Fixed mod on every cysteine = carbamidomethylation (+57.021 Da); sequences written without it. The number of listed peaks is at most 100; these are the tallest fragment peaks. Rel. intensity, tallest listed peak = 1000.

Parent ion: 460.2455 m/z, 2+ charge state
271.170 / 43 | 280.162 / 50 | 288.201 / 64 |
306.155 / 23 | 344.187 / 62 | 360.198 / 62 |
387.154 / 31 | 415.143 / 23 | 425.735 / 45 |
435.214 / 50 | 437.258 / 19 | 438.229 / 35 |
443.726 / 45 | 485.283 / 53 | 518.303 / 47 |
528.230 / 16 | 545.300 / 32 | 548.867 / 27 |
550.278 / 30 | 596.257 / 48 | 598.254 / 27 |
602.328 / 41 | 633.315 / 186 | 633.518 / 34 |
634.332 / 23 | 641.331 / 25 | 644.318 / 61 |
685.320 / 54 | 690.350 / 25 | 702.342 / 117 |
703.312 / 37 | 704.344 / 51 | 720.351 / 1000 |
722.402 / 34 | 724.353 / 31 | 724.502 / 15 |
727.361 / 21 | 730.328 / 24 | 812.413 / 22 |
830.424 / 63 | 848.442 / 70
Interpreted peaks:
y2: 288.201
y5: 633.315
y6: 720.351
y7: 848.442
y2-NH3: 271.170
y6-H2O: 702.342
y6-NH3: 703.312
y7-H2O: 830.424
b7-H2O: 727.361
Rank 1: AKSDTEIR, high, 99%
PTMs: none
Backbone bonds with an ion: 4 of 7
Source protein: DUF2939 domain-containing protein (CCNA_01828, A0A0H3C8W7)
Residues: 137-144
Protein's organism: Caulobacter vibrioides
Observed mass: 918.476 Da
Order not shown by the fragments: D4-E6, I7-R8

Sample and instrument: The sample was prepared from Caulobacter vibrioides NA1000. Sample details: strain: NA1000; material: whole cells. Enzymatic digestion was performed using trypsin. Source instrument: timsTOF Pro.